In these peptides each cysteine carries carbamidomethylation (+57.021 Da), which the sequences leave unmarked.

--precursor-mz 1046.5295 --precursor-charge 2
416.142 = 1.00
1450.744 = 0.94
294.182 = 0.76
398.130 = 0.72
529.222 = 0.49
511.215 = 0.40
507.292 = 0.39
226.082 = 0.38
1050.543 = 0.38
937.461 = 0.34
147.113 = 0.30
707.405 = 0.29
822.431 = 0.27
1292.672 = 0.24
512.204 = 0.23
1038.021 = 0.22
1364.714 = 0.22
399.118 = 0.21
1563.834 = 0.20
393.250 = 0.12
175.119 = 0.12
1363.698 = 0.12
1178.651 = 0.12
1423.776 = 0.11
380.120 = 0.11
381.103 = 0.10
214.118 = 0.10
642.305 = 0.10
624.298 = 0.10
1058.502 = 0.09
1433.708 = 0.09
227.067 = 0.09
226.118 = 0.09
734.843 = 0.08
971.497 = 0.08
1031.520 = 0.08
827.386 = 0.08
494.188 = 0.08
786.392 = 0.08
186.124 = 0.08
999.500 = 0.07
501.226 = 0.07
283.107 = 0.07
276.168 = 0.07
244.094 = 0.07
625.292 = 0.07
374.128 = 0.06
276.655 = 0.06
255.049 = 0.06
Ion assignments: 147.113 [y1 +K] | 294.182 [y2 +F] | 393.250 [y3 +V] | 507.292 [y4 +N] | 707.405 [y6 +TV] | 822.431 [y7 +D] | 937.461 [y8 +D] | 1050.543 [y9 +L] | 1178.651 [y10 +K] | 1292.672 [y11 +N] | 1363.698 [y12 +A] | 1450.744 [y13 +S] | 1563.834 [y14 +I] | 244.094 [b2 +EN] | 416.142 [b4 +GD] | 529.222 [b5 +L] | 642.305 [b6 +I] | 276.168 [y2-H2O] | 1433.708 [y13-NH3] | 226.082 [b2-H2O] | 227.067 [b2-NH3] | 283.107 [b3-H2O] | 398.130 [b4-H2O] | 399.118 [b4-NH3] | 511.215 [b5-H2O] | 512.204 [b5-NH3] | 624.298 [b6-H2O] | 625.292 [b6-NH3] | 734.843 [b14-H2O^2] | 501.226 [a5] | 1038.021 [precursor-NH3^2] | 186.124 [int(VN-CO)] | 214.118 [int(VN)]
Rank 1: ENGDLISANKLDDTVNVFK
Confidence: secure
Other contenders: n/a
Molecular formula: C90H146N24O33
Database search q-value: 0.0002
Precursor neutral mass: 2091.044 Da
Residues whose order the peaks leave open: E1-N2, G3-D4, T14-V15

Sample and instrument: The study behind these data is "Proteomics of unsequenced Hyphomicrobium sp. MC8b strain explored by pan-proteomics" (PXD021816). Source species: Hyphomicrobium sp. MC8b. Conditions of this sample: strain: MC8b; material: cells; medium: mineral minimal medium; time: exponential phase; genome: PRJEB40967. The peptides come from proteins digested with trypsin. Data were collected on Q Exactive HF.